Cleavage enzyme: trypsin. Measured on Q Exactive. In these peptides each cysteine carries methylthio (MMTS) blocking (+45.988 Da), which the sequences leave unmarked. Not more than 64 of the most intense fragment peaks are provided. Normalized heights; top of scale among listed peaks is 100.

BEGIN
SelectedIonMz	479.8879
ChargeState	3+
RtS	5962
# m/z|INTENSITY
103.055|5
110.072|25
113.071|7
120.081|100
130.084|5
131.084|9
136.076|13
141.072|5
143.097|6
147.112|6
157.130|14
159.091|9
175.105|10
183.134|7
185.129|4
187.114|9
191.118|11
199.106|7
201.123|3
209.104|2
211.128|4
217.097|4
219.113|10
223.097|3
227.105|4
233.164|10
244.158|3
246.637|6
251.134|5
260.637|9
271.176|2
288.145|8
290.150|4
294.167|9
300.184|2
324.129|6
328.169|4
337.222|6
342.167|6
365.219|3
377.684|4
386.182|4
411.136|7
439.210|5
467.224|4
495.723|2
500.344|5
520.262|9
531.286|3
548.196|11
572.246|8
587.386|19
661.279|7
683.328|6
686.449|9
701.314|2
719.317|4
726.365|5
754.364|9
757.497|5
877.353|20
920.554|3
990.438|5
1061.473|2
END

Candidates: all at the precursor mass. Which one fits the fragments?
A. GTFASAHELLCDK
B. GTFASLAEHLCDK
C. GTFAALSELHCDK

Selected: C, GTFAALSELHCDK. Series b and y, matched ions: 3 for A, 4 for B and 8 for C.

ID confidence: 99%
Annotated peaks: Imm-H (110.072); Imm-F (120.081); y1 (147.112); FAA internal (290.150); y3 (411.136); SELH internal (467.224); y8++ (495.723); y4 (548.196); y5 (661.279); y7 (877.353); y8 (990.438); y9 (1061.473)
Probable second peptide in the scan: RHPEYAVSVLLR, charge 3, m/z 480.61; its peaks: b2 (294.167); b4 (520.262); y5 (587.386); b5 (683.328); b6 (754.364); y7 (757.497); y8 (920.554)